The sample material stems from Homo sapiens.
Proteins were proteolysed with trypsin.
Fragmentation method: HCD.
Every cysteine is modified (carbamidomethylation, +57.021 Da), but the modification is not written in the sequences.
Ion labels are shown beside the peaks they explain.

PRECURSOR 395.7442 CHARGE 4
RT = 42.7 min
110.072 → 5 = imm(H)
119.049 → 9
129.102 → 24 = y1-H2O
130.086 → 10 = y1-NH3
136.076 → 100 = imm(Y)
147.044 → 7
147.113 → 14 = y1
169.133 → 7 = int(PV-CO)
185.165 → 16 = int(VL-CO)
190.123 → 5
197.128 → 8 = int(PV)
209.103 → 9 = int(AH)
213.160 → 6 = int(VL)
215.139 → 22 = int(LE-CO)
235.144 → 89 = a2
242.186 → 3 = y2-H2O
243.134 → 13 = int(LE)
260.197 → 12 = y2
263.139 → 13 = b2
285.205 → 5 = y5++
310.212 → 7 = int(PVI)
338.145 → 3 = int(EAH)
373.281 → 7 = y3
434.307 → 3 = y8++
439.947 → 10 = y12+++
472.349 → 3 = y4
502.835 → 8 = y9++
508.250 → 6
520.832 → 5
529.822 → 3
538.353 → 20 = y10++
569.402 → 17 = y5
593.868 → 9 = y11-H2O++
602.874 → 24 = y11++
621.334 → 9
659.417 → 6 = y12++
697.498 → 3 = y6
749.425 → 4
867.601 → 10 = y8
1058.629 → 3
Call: YVLEAHGLKPVILK
Posterior probability: 0.99
Elemental formula: C76H126N18O18
Monoisotopic mass: 1578.9497 Da
Precursor mass error: -1.3 ppm
Explained intensity: 91%
Bonds covered: 11 of 13
Protein: Histidine ammonia-lyase (HAL, P42357)
Protein's organism: Homo sapiens
Observed mass: 1578.948 Da